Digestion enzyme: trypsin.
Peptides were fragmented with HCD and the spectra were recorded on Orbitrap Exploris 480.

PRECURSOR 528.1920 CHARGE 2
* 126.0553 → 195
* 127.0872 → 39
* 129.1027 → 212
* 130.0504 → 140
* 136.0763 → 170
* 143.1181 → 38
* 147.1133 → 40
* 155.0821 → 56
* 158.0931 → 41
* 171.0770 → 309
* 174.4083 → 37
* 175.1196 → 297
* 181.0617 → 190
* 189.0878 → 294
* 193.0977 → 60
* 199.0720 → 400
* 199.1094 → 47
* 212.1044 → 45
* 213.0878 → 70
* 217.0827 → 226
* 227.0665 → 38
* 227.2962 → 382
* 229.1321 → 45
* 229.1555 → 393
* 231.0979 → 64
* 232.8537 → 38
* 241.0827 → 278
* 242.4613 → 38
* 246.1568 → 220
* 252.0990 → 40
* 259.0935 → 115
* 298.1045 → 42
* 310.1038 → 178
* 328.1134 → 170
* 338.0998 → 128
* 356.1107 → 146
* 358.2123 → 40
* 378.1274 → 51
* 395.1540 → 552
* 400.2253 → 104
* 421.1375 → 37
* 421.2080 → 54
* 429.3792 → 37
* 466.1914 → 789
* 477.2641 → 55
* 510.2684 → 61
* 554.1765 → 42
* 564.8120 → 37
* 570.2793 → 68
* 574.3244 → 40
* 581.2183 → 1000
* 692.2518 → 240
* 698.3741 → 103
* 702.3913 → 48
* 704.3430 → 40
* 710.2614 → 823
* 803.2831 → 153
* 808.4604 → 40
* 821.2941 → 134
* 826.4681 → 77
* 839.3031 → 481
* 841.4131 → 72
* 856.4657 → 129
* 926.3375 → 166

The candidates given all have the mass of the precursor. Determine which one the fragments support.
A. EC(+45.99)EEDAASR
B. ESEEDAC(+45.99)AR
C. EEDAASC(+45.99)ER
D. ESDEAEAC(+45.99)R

B - ESEEDAC(+45.99)AR. Counting the matched b and y ions gives 2 for A, 9 for B, 3 for C and 5 for D.

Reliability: secure, 99%
Interpreted peaks:
- 158.0931: y(1)-NH3
- 175.1196: y(1)
- 189.0878: a(2)
- 199.0720: b(2)-H2O
- 217.0827: b(2)
- 229.1321: y(2)-NH3
- 231.0979: internal-EE-CO
- 241.0827: internal-EE-H2O
- 246.1568: y(2)
- 259.0935: internal-EE
- 328.1134: b(3)-H2O
- 378.1274: y(3)-NH3
- 395.1540: y(3)
- 466.1914: y(4)
- 581.2183: y(5)
- 692.2518: y(6)-H2O
- 710.2614: y(6)
- 821.2941: y(7)-H2O
- 839.3031: y(7)
- 926.3375: y(8)